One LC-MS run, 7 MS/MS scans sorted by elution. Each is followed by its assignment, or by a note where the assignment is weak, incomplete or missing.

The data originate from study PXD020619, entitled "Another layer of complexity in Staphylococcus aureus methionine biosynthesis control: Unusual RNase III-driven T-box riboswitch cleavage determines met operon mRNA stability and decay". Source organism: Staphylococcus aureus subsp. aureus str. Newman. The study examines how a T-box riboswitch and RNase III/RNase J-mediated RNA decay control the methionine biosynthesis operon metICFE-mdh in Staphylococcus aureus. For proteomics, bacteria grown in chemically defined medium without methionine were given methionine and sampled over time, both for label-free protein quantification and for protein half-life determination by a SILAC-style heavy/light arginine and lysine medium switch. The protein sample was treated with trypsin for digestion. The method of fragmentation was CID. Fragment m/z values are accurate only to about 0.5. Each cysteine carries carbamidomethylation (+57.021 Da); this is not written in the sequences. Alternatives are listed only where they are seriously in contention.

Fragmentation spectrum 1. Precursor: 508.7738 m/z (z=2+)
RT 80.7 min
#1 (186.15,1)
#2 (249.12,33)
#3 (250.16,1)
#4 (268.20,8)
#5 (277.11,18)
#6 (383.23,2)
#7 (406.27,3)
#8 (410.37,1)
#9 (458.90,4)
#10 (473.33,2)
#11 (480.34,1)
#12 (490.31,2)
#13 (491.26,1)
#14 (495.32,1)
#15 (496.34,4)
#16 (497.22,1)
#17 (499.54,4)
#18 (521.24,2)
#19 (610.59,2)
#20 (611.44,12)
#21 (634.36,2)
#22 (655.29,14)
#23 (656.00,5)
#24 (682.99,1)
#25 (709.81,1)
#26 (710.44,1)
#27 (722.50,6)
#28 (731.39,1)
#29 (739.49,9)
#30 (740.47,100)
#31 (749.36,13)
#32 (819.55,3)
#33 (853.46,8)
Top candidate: YLEDIDLK[Label:13C(6)15N(2)] (confidence 99%)
Modifications: a heavy SILAC label on K8
Share of listed intensity explained: 80%
Backbone bonds with an ion: 6 of 7
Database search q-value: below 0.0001
From protein: Uncharacterized protein (NWMN_0347, A0A0H3K6W6)
Taxon: Staphylococcus aureus
Residues the ladder does not order: L7-K8
Annotation: a(2) 249.12, y(2) 268.20, b(2) 277.11, y(3) 383.23, b(3) 406.27, y(4) 496.34, y(4) iso1 497.22, b(4) 521.24, y(5) 611.44, b(5) 634.36, y(6)-H2O 722.50, b(6)-H2O 731.39, y(6) 740.47, b(6) 749.36, y(7) 853.46

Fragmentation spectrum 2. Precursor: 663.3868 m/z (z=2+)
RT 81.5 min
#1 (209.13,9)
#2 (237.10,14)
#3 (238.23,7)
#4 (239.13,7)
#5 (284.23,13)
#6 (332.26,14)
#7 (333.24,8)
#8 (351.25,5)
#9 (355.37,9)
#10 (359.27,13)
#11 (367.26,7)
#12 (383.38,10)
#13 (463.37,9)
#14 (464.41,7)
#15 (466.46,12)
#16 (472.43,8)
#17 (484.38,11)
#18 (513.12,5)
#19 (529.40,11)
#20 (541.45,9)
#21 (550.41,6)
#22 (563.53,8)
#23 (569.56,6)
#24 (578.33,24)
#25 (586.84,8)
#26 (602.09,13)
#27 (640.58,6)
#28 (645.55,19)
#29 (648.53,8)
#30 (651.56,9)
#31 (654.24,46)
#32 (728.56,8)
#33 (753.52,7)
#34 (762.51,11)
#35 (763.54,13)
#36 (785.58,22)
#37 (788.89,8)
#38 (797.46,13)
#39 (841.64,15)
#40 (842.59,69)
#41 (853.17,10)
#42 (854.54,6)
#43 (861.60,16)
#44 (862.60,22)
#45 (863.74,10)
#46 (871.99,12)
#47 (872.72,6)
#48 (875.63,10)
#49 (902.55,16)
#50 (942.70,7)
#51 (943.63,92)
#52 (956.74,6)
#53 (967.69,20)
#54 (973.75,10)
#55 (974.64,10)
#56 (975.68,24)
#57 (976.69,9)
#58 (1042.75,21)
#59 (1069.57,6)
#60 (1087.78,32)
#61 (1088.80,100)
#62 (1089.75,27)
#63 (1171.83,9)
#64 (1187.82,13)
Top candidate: VALVTGGAQGIGFK[Label:13C(6)15N(2)] (confidence 99%)
Modifications: a heavy SILAC label on K14
Share of listed intensity explained: 42%
Backbone bonds with an ion: 9 of 13
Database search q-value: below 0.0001
From protein: Diacetyl reductase [(S)-acetoin forming] (butA, P66775)
Taxon: Staphylococcus aureus
Residues the ladder does not order: V1-L3, A8-Q9, G12-F13
Annotation: b(3) 284.23, a(4) 355.37, y(3) 359.27, b(4) 383.38, b(5)-H2O 466.46, y(4) 472.43, b(5) 484.38, y(5) 529.40, b(6) 541.45, y(12)-H2O²⁺ 569.56, y(6)-NH3 640.58, b(8)-H2O 651.56, precursor-H2O²⁺ 654.24, y(7) 728.56, y(8) 785.58, b(9) 797.46, y(9) 842.59, b(10) 854.54, y(10) 943.63, b(11) 967.69, y(11) 1042.75, b(13) 1171.83

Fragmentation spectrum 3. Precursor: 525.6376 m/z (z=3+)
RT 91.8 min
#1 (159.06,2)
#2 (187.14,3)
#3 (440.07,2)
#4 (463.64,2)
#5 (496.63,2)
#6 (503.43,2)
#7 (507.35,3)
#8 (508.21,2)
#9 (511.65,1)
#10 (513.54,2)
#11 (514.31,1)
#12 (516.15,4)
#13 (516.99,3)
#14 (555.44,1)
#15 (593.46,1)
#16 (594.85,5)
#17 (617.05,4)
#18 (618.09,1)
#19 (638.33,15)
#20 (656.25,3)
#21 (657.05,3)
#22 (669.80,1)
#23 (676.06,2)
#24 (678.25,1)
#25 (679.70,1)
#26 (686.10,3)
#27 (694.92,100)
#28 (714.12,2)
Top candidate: SVLSGVVIDLDK[Label:13C(6)15N(2)]EGK[Label:13C(6)15N(2)] (confidence 90%)
Modifications: a heavy SILAC label on K12 and a heavy SILAC label on K15
Share of listed intensity explained: 72%
Backbone bonds with an ion: 3 of 14
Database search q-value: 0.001
From protein: Uncharacterized protein (NWMN_1197, A0A0H3K7U2)
Taxon: Staphylococcus aureus
Residues the ladder does not order: S1-V2, G5-K15
Annotation: a(2) 159.06, b(2) 187.14, y(11)²⁺ 594.85, y(12)²⁺ 638.33, y(13)²⁺ 694.92

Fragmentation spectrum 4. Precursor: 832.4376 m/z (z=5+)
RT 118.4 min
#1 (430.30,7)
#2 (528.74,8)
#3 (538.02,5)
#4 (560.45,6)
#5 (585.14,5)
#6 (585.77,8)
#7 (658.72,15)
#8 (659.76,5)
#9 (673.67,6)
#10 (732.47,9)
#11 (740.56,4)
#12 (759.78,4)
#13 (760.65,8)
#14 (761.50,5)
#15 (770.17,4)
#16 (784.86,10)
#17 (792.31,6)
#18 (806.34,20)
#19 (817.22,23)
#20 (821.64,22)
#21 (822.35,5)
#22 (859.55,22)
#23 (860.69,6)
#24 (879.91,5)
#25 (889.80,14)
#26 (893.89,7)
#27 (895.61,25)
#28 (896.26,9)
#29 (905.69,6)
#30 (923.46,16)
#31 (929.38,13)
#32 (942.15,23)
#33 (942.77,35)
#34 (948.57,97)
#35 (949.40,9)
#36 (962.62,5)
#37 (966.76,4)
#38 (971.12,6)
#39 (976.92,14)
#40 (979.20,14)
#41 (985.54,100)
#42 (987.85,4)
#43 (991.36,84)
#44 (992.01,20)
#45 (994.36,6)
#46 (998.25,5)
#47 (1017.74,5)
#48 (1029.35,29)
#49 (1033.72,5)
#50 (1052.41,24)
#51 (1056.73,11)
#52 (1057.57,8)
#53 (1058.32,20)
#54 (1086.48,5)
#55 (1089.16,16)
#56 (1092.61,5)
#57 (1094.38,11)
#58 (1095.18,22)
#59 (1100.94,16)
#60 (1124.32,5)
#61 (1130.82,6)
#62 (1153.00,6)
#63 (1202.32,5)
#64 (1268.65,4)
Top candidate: DAIK[Label:13C(6)15N(2)]PNLVQSIEGTPALVHGGPFANIAHGCNSILATETAR[Label:13C(6)15N(4)] (confidence 85%)
Modifications: a heavy SILAC label on K4 and a heavy SILAC label on R40
Share of listed intensity explained: 44%
Backbone bonds with an ion: 6 of 39
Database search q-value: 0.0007
From protein: Formate--tetrahydrofolate ligase (fhs, A6QHR5)
Taxon: Staphylococcus aureus
Residues the ladder does not order: D1-L7, Q9-I11, P15-R40
Annotation: b(8)²⁺ 430.30, a(7) 732.47, b(7) 760.65, b(7) iso1 761.50, b(8) 859.55, b(8) iso1 860.69, y(26)³⁺ 895.61, y(27)³⁺ 929.38, y(28)³⁺ 948.57, y(29)-H2O³⁺ or y(29)-NH3³⁺ 985.54, y(29)³⁺ 991.36, b(10)-H2O 1056.73, b(10)-H2O iso1 1057.57, y(32)³⁺ 1100.94

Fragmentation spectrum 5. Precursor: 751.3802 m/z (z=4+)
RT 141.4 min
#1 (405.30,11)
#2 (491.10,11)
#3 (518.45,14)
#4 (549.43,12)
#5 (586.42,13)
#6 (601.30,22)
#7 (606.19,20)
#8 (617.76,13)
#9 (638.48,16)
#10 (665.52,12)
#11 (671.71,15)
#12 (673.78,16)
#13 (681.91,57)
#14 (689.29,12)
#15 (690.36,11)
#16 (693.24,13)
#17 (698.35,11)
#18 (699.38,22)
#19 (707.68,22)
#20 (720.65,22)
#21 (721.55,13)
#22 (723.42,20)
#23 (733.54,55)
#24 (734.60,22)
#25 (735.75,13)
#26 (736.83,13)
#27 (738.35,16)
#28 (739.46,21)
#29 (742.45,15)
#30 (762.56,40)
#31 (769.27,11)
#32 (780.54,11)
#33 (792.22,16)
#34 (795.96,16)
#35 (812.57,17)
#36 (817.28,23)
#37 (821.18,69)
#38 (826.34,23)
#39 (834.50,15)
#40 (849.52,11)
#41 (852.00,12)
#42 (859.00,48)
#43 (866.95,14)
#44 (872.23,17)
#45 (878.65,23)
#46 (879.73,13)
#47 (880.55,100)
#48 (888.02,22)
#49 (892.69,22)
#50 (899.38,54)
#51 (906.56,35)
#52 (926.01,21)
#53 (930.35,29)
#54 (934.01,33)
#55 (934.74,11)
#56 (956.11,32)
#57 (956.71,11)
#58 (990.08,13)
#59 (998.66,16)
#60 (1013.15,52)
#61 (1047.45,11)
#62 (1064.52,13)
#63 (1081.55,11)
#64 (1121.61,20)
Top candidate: TLDIGGDK[Label:13C(6)15N(2)]ELSYLNLPEEMNPFLGYR[Label:13C(6)15N(4)] (confidence 90%)
Modifications: a heavy SILAC label on K8 and a heavy SILAC label on R26
Share of listed intensity explained: 18%
Backbone bonds with an ion: 8 of 25
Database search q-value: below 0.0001
Residues the ladder does not order: T1-Y12, N14-L15, P16-E18, M19-N20, G24-R26
Annotation: y(3) 405.30, y(4) 518.45, y(5) 665.52, y(11)²⁺ 681.91, b(13)²⁺ 707.68, y(6) 762.56, b(15)²⁺ 821.18, y(14)²⁺ 852.00, b(18)²⁺ 998.66

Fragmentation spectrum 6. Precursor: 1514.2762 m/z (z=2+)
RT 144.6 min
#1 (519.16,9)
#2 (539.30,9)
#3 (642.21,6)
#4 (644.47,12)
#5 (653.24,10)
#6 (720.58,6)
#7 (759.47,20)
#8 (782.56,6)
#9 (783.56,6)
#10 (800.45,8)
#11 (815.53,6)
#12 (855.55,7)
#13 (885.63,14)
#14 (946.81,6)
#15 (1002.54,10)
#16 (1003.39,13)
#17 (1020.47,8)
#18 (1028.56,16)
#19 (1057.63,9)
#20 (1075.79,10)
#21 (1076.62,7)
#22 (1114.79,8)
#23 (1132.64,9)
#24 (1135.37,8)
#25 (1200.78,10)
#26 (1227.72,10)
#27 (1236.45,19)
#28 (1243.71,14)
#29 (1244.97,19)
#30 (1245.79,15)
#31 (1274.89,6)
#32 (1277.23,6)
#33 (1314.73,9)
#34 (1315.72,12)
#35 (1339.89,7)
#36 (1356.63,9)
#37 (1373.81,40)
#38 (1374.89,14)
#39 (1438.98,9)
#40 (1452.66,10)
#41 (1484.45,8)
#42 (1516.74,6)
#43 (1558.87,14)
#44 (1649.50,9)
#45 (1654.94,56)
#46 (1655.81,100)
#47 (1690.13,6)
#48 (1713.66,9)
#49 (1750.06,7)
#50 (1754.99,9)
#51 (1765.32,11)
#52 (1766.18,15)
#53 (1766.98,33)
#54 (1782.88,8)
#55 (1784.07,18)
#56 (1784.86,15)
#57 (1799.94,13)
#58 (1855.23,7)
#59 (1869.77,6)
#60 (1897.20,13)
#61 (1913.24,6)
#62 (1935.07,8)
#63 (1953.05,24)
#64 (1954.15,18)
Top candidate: ITEDVLEQFGIQPNEASQFVNTIADIK[Label:13C(6)15N(2)] (confidence 90%)
Modifications: a heavy SILAC label on K27
Share of listed intensity explained: 39%
Backbone bonds with an ion: 8 of 26
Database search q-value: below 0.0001
From protein: RecJ-like phosphoesterase (NWMN_1598, A0A0H3K906)
Taxon: Staphylococcus aureus
Residues the ladder does not order: I1-E7, Q8-F9, P13-E15, S17-Q18, F19-K27
Annotation: b(6)-H2O 653.24, b(7) 800.45, y(9) 1028.56, b(9)-H2O 1057.63, b(9) 1075.79, b(9) iso1 1076.62, b(10) 1132.64, b(11)-H2O 1227.72, y(11) 1243.71, y(12) 1314.73, b(12)-NH3 1356.63, b(12) 1373.81, b(12) iso1 1374.89, b(13)-H2O 1452.66, y(15) 1654.94, b(15) 1713.66, b(16)-H2O 1766.98, y(16) 1782.88, y(18)-H2O 1935.07, y(18) 1953.05, y(18) iso1 1954.15

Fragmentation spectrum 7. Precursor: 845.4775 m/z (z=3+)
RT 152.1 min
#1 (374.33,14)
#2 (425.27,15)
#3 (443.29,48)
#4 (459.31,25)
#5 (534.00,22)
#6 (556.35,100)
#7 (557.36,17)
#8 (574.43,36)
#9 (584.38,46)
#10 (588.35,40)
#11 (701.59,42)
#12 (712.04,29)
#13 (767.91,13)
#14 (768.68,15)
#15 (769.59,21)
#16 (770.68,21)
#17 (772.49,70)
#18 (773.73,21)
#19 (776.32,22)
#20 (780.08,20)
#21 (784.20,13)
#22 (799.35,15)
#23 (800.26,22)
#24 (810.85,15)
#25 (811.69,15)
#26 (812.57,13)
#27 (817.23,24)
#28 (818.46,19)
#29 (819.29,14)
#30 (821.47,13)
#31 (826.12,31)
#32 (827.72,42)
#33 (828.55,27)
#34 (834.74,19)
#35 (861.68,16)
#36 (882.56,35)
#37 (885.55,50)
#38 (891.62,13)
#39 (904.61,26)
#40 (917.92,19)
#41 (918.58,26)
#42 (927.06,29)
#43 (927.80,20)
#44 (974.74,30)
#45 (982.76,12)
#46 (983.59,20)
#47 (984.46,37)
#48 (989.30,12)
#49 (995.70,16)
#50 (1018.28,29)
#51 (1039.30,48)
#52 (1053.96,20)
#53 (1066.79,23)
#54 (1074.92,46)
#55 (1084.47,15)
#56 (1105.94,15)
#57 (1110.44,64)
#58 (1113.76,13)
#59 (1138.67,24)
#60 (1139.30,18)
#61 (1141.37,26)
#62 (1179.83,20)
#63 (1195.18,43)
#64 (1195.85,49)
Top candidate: no peptide assigned